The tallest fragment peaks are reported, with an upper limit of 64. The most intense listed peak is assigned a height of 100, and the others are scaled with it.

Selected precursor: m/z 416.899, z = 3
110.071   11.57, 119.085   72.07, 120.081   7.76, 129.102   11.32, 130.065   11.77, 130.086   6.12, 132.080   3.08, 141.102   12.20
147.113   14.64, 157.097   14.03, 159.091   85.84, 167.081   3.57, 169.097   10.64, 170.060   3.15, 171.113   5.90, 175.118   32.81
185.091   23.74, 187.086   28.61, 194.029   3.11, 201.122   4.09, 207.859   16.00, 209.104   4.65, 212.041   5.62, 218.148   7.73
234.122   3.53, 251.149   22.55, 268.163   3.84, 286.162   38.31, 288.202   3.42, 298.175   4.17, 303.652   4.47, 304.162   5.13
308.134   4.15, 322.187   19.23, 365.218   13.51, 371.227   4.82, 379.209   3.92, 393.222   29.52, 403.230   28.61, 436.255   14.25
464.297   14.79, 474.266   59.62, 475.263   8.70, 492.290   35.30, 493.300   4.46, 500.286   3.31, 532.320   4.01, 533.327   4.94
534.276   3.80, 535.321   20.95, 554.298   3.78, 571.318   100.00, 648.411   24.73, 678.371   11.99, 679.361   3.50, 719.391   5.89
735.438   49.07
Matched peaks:
- 175.12: y1 +R
- 304.16: y2 +E
- 403.23: y3 +V
- 474.27: y4 +A
- 571.32: y5 +P
- 286.16: y5²⁺
- 251.15: b2 +LH
- 322.19: b3 +A
- 393.22: b4 +A
- 492.29: b5 +V
- 678.37: b6 +W
- 554.30: y5-NH3
- 464.30: a5
- 141.10: int(PA-CO)
- 169.10: int(PA)
- 171.11: int(AV)
- 209.10: int(HA)
- 268.16: int(PAV)
- 379.21: int(HAAV)
- 110.07: immonium H
- 159.09: immonium W
ID: LHAAVWPAVER
Reliability: confident
Mods: none; Elemental formula: C58H89N17O14; Theoretical neutral mass: 1247.6775 Da; Intensity explained: 56%; Bonds covered: 9 of 10; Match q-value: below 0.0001; Protein: L-rhamnose mutarotase (RAM_20160, A0A9R0NXK0); Residues: 22-32; Order taken from the database: L1-H2

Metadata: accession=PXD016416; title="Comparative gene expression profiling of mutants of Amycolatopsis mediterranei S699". The sample under study is from Amycolatopsis mediterranei S699. Experimental condition: material: cells. Proteolytic enzyme: trypsin. Acquisition instrument: Q Exactive.